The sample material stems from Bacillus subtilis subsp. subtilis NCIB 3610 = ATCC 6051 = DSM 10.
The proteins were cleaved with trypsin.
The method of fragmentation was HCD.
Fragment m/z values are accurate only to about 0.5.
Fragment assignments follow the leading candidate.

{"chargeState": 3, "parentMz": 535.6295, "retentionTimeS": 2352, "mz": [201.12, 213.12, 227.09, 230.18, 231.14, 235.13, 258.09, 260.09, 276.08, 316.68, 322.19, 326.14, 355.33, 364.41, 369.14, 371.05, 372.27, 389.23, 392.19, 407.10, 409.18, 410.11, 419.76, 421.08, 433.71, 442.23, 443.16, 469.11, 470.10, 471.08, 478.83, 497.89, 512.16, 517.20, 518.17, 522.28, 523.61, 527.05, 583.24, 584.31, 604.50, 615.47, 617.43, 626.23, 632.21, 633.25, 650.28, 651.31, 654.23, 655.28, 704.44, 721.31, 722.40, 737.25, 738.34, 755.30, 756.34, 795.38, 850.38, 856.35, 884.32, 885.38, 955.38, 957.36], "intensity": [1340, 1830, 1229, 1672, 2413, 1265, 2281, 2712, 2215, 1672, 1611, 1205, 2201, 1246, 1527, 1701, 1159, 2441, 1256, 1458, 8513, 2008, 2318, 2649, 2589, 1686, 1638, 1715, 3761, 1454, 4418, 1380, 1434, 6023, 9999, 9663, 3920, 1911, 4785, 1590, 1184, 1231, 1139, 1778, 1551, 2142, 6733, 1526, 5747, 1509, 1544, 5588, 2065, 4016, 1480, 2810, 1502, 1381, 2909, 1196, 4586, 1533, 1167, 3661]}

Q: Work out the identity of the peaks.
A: 322.19 -> y2 +FR, 409.18 -> y3 +S, 522.28 -> y4 +L, 650.28 -> y5 +Q, 721.31 -> y6 +A, 850.38 -> y7 +E, 470.10 -> b4, 583.24 -> b5 +L, 654.23 -> b6 +A, 755.30 -> b7 +T, 884.32 -> b8 +E, 955.38 -> b9 +A, 632.21 -> y5-H2O, 369.14 -> b7-H2O²⁺, 442.23 -> a4, 512.16 -> y9²⁺ or y13³⁺, 633.25 -> y5-NH3 or b12-H2O²⁺, 410.11 -> y3 M+1, 471.08 -> b4 M+1, 584.31 -> b5 M+1, 651.31 -> y5 M+1, 655.28 -> b6 M+1, 722.40 -> y6 M+1, 756.34 -> b7 M+1, 885.38 -> b8 M+1

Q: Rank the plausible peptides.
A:
1. AREILATEAQLSFR	confident, 99%